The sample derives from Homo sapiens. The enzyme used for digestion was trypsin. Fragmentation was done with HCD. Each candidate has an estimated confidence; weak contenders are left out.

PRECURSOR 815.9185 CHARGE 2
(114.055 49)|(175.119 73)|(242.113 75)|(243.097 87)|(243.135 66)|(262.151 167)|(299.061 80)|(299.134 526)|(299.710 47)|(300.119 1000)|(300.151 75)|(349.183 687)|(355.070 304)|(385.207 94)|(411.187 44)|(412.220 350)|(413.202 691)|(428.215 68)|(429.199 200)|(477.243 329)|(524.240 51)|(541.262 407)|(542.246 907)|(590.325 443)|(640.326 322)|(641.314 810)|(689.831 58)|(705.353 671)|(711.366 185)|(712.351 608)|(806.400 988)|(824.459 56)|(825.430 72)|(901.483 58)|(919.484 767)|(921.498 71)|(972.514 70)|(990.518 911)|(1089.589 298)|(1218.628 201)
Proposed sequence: (+43.01)-AQGLEVALTDLQSSR (strong, 90%)
Modified residues: carbamylation on the N-terminus
Chemical formula: C67H115N21O26
Theoretical neutral mass: 1629.8322 Da
Explained intensity: 44%
Protein: Protein-glutamine gamma-glutamyltransferase 5 (TGM5, O43548)
Position in protein: 2-16
Protein's organism: Homo sapiens
Neutral mass: 1629.822 Da
Residues the ladder does not order: A1-L4
What each peak is:
175.12 → y1
243.14 → int(LE)
262.15 → y2
349.18 → y3
428.22 → int(QGLE)
477.24 → y4
590.33 → y5
705.35 → y6
806.40 → y7
919.48 → y8
972.51 → y9-H2O
990.52 → y9
1089.59 → y10
1218.63 → y11